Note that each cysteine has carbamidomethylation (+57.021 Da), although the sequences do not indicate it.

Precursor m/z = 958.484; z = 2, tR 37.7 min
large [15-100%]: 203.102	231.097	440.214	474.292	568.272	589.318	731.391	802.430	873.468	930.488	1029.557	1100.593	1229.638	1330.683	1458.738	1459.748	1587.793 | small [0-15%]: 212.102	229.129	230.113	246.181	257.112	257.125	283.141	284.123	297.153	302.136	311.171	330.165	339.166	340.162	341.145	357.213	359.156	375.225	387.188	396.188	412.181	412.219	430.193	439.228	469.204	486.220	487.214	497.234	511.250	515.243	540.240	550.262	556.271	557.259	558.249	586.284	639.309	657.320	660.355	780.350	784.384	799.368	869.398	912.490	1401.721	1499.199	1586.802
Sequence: TEVGAGATEAVGAAAADVEVK
Match confidence: 99%
Alternatives: n/a
Modifications: none
Chemical formula: C80H134N22O32
Share of listed intensity explained: 75%
Backbone bonds with an ion: 18 of 20
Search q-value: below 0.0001
Protein's organism: Chaetomium thermophilum
Residues whose order the peaks leave open: T1-E2, V20-K21
Identified fragments: 930.488 y10, 231.097 b2, 1330.683 y14, 1029.557 y11, 1100.593 y12, 1459.748 y16 13C, 1229.638 y13, 802.430 y8, 1458.738 y16, 731.391 y7, 474.292 y4, 203.102 a2, 568.272 b7-H2O, 873.468 y9, 589.318 y5, 440.214 b5-H2O, 586.284 b7, 246.181 y2, 212.102 internal GAT-H2O, 497.234 b6-H2O, 660.355 y6, 1401.721 y15, 357.213 y3-H2O, 330.165 b3, 302.136 internal ATE, 375.225 y3, 387.188 b4, 359.156 internal GATE, 869.398 b10-H2O, 1586.802 y18, 515.243 b6, 230.113 internal GAT, 257.125 internal GAGA, 284.123 internal ATE-H2O

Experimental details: Derived from Thermochaetoides thermophila. Recorded for this sample: material: purified mitochondrial complex I. Enzymatic digestion was performed using trypsin. Recorded with HCD fragmentation (instrument: Orbitrap Fusion Lumos).